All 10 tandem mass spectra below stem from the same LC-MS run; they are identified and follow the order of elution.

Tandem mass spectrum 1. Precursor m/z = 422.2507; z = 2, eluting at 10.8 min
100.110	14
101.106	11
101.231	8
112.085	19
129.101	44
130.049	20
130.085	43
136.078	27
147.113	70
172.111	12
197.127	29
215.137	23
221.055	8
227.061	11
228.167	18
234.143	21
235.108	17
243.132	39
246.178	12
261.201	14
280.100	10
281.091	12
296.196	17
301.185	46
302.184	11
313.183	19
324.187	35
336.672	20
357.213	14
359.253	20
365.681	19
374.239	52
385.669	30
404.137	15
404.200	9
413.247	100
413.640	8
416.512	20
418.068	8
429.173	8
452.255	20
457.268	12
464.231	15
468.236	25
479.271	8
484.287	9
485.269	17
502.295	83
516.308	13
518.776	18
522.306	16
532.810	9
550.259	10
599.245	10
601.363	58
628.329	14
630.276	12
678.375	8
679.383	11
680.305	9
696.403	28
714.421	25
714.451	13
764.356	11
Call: EIVQQVK 99%
Mass error: +0.8 ppm
Peak assignments: {"101.106": "K immonium", "129.101": "y1-H2O", "130.085": "y1-NH3", "147.113": "y1", "215.137": "a2", "228.167": "y2-H2O", "243.132": "b2", "246.178": "y2", "301.185": "y5(2+)", "324.187": "b3-H2O", "357.213": "y3-NH3", "374.239": "y3", "413.247": "precursor-H2O(2+)", "452.255": "b4-H2O", "484.287": "y4-H2O", "485.269": "y4-NH3", "502.295": "y4", "601.363": "y5", "679.383": "b6-H2O", "714.451": "y6"}

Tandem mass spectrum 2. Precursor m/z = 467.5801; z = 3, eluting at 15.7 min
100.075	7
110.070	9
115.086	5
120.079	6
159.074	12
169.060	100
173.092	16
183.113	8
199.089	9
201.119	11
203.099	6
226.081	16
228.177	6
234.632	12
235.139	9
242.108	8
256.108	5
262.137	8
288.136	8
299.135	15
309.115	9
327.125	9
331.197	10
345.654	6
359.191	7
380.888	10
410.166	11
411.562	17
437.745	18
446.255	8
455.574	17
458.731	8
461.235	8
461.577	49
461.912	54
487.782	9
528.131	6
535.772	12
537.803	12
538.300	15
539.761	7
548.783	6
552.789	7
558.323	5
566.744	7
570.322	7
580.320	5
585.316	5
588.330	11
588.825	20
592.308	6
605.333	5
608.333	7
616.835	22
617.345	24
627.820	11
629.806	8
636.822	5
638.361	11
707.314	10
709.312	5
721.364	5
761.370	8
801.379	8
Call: [-17.0265]-QGKAGLQM[+15.9949]KSPEK 85% or other 15%
Mass error: +3.9 ppm
Peak assignments: {"169.060": "b2", "359.191": "y6-H2O(2+)", "411.562": "y11(3+)", "461.577": "precursor-H2O(3+)", "461.912": "precursor-H2O(3+)+i", "538.300": "b6", "552.789": "y10(2+)", "570.322": "y5-H2O", "588.330": "y5", "608.333": "y11-NH3(2+)", "616.835": "y11(2+)", "627.820": "b12(2+)", "636.822": "y12-NH3(2+)"}

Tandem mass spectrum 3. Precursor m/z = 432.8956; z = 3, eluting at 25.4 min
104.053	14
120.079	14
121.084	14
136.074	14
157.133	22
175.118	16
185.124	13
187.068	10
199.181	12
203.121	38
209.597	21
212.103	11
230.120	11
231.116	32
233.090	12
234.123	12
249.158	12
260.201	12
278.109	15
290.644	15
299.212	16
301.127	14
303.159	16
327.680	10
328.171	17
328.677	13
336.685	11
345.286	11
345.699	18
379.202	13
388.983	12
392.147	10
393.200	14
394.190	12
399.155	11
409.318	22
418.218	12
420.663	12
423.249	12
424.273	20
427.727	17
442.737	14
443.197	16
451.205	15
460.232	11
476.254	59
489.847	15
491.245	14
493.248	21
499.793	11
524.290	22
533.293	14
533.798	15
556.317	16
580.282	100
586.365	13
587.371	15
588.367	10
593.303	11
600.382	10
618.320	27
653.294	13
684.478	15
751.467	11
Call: LLYNNVSNFGR 99%
Mass error: +2.1 ppm
Peak assignments: {"120.079": "F immonium", "136.074": "Y immonium", "175.118": "y1", "199.181": "a2", "290.644": "y5(2+)", "379.202": "y3", "493.248": "y4", "580.282": "y5", "618.320": "b5"}

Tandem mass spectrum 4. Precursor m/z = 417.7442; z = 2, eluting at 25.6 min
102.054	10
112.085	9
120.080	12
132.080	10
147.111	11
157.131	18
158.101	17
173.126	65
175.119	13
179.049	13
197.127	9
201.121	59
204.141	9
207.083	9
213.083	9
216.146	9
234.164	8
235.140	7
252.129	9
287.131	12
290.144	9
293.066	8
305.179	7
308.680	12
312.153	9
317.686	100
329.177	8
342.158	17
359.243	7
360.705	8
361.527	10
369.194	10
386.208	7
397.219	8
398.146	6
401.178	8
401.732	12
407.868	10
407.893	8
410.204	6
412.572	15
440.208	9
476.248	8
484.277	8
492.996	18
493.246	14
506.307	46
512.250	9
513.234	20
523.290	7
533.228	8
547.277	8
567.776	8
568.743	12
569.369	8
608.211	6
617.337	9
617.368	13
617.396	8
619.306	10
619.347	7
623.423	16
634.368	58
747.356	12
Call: SIQFALR 98%
Mass error: -2.5 ppm
Peak assignments: {"112.085": "R-NH3 immonium", "120.080": "F immonium", "173.126": "a2", "175.119": "y1", "201.121": "b2", "312.153": "b3-NH3", "317.686": "y5(2+)", "329.177": "b3", "359.243": "y3", "476.248": "b4", "506.307": "y4", "547.277": "b5", "617.337": "y5-NH3", "634.368": "y5"}

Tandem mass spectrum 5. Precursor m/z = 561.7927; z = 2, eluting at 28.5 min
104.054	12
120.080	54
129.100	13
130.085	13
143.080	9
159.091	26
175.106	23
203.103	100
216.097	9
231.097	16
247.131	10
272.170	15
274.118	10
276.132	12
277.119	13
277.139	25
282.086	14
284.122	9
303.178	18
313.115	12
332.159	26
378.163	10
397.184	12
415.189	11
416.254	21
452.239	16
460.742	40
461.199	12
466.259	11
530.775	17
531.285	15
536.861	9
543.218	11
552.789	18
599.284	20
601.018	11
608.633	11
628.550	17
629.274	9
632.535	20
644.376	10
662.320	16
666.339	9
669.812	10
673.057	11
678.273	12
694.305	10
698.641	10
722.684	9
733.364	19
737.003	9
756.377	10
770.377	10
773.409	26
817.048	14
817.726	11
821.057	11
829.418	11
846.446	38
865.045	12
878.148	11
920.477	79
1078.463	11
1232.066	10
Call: TTFEDLIQR 98%
Mass error: -0.7 ppm
Peak assignments: {"120.080": "F immonium", "175.106": "a2", "203.103": "b2", "303.178": "y2", "332.159": "b3-H2O", "378.163": "TFE internal", "416.254": "y3", "452.239": "y7-NH3(2+)", "460.742": "y7(2+)", "461.199": "b4-H2O", "552.789": "precursor-H2O(2+)", "644.376": "y5", "756.377": "y6-NH3", "773.409": "y6", "920.477": "y7"}

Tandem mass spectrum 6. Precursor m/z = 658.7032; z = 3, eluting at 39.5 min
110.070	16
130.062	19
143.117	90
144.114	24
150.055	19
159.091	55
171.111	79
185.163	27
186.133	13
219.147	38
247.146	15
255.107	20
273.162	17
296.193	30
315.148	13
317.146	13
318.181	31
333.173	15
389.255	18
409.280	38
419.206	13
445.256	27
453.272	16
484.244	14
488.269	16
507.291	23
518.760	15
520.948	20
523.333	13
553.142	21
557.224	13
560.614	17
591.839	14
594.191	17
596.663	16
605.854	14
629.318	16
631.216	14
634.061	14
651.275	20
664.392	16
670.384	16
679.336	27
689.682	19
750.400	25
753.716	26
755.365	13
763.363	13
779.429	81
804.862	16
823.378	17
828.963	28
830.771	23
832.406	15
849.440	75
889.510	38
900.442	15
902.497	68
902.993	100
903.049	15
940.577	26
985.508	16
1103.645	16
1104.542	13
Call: AVFVGRPIVWGLAFQGEK 90%
Mass error: -0.5 ppm
Peak assignments: {"143.117": "a2", "159.091": "W immonium", "171.111": "b2", "318.181": "b3", "333.173": "y3", "591.839": "b11(2+)", "679.336": "y6", "779.429": "y14(2+)", "828.963": "y15(2+)", "832.406": "y8-NH3", "849.440": "y8", "902.497": "y16(2+)", "902.993": "y16(2+)+i"}

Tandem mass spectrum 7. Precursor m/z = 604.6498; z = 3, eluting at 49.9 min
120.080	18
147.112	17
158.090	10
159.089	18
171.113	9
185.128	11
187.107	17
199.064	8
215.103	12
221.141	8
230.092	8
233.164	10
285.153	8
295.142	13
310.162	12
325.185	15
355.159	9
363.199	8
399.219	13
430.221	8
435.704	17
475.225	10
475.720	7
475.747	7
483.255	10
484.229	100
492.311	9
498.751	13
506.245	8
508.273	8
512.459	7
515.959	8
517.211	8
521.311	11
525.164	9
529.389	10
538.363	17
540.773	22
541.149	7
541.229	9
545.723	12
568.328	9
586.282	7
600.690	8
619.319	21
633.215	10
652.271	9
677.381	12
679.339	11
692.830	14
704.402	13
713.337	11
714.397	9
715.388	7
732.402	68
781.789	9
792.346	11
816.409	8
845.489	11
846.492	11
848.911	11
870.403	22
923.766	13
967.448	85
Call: GPGLFFILPC[+57.0215]TDSFIK 90%
Mass error: -2.9 ppm
Peak assignments: {"120.080": "F immonium", "147.112": "y1", "171.113": "GL internal", "295.142": "FF internal", "325.185": "b4", "435.704": "y7(2+)", "475.225": "y8-H2O(2+)", "475.720": "y8-NH3(2+)", "484.229": "y8(2+)", "521.311": "LFFI internal", "540.773": "y9(2+)", "619.319": "b6", "714.397": "b7-H2O", "732.402": "b7", "845.489": "b8", "846.492": "b8+i", "870.403": "y7", "967.448": "y8"}

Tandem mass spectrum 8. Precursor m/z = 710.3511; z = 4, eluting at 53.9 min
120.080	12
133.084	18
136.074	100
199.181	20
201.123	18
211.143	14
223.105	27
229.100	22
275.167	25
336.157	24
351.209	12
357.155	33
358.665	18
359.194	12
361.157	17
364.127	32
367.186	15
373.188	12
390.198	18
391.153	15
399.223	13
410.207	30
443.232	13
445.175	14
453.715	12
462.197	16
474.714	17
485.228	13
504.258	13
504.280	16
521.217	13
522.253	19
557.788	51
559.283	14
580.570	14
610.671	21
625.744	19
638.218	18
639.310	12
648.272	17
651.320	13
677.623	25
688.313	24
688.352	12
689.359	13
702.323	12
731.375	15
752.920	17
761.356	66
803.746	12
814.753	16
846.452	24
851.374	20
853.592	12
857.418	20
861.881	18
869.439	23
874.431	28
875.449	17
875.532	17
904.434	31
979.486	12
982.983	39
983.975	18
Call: QEFGWLIPMQLMSYPLSEGQLDQK 90%
Mass error: -0.5 ppm
Peak assignments: {"120.080": "F immonium", "136.074": "Y immonium", "275.167": "y2", "357.155": "PMQ internal", "373.188": "MQL internal", "390.198": "y3", "445.175": "b4-NH3", "462.197": "b4", "485.228": "QLDQ internal", "504.258": "FGWL internal", "557.788": "y10(2+)", "639.310": "y11(2+)", "648.272": "b5", "688.313": "PMQLMS internal", "688.352": "y6", "761.356": "b6", "857.418": "b7-NH3", "874.431": "b7", "904.434": "y8", "982.983": "y17(2+)"}

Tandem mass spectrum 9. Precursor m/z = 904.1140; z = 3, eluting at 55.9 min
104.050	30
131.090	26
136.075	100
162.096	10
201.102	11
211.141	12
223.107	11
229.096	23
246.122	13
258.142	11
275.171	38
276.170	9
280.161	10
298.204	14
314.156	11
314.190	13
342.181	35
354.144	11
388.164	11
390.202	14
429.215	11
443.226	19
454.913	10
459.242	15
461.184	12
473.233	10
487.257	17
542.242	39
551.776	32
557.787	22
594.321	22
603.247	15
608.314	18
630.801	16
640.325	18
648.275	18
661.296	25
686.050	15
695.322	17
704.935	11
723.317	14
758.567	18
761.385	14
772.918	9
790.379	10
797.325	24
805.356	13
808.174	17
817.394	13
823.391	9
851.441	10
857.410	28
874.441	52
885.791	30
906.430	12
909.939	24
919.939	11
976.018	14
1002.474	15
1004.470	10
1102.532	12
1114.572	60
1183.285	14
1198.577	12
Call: QEFGWLIPMLMSYPLSEGQLDQK 90%
Mass error: +0.7 ppm
Peak assignments: {"104.050": "M immonium", "136.075": "Y immonium", "258.142": "y2-NH3", "275.171": "y2", "342.181": "IPM internal", "390.202": "y3", "557.787": "y10(2+)", "630.801": "y11-NH3(2+)", "648.275": "b5", "723.317": "PMLMSY internal", "817.394": "y7", "857.410": "b7-NH3", "874.441": "b7", "909.939": "y16-H2O(2+)", "1102.532": "b9", "1114.572": "y10"}

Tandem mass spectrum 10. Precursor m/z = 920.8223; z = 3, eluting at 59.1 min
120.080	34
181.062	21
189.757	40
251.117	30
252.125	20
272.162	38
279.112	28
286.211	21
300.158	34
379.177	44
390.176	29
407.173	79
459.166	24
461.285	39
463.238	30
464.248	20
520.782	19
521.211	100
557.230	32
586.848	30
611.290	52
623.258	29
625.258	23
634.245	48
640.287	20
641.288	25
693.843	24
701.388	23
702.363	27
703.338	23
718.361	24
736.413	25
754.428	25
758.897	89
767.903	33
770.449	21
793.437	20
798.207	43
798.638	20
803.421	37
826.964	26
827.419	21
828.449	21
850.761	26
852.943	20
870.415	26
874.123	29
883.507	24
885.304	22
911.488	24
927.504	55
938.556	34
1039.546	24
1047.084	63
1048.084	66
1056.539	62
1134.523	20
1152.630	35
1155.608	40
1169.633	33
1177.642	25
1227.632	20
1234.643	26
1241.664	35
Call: MFQNFPTELLLSLAVEPLTANFHK 90%
Mass error: +3.4 ppm
Peak assignments: {"120.080": "F immonium", "251.117": "a2", "279.112": "b2", "379.177": "a3", "390.176": "FQN internal", "407.173": "b3", "464.248": "y8(2+)", "521.211": "b4", "826.964": "y15(2+)", "883.507": "y16(2+)", "927.504": "y8", "1047.084": "y19(2+)", "1056.539": "y9", "1155.608": "y10", "1177.642": "y21(2+)", "1241.664": "y22(2+)"}

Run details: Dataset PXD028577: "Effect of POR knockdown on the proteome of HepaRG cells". The analysed material came from Homo sapiens. Conditions of this sample: strain: HepaRG; material: differentiated HepaRG cells. Enzymatic digestion was performed using trypsin. Instrument for these spectra: 6550 iFunnel Q-TOF LC/MS.